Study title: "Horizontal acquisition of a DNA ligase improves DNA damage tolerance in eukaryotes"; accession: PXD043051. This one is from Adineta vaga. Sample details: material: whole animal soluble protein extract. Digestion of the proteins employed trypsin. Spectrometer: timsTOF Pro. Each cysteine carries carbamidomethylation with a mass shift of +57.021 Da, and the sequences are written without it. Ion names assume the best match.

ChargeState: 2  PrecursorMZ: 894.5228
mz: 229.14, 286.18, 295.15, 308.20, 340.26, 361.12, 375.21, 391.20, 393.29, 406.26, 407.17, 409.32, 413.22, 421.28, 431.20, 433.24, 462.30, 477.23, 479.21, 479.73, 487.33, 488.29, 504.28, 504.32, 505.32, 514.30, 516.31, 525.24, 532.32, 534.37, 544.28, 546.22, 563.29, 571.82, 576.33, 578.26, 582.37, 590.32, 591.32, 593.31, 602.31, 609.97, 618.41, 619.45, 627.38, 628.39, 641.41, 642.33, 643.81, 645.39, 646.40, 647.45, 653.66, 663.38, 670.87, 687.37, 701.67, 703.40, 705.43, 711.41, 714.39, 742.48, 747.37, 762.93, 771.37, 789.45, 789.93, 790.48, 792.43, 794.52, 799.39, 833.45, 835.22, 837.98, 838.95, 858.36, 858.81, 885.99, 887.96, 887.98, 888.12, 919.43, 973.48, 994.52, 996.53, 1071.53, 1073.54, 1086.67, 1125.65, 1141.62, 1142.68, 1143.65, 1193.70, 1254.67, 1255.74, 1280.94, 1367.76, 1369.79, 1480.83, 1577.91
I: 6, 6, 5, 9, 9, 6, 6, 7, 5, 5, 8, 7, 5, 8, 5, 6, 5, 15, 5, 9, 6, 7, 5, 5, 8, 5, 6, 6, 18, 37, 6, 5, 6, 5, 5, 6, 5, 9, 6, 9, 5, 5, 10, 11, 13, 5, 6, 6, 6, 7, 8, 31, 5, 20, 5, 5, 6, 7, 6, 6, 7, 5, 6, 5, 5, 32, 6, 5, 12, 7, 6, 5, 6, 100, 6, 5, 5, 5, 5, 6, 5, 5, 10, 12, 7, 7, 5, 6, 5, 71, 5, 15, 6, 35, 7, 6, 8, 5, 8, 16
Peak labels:
  308.20 b3
  340.26 int IIL
  393.29 a4
  421.28 b4
  479.21 int FTTE
  516.31 y4
  534.37 b5
  619.45 a6
  647.45 b6
  663.38 y5
  789.45 y13 2+
  792.43 y6
  794.52 b7
  837.98 y14 2+
  994.52 y8
  1125.65 b10
  1254.67 y10
  1367.76 y11
  1480.83 y12
  1577.91 y13
Interpretation: LPPIILFTTEFDILR, probability 0.99
Elemental formula: C87H138N18O22; Calculated mass: 1787.0233 Da; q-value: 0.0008; Observed mass: 1787.031 Da; Termini: one end was not made by the enzyme; Residues the ladder does not order: D12-R15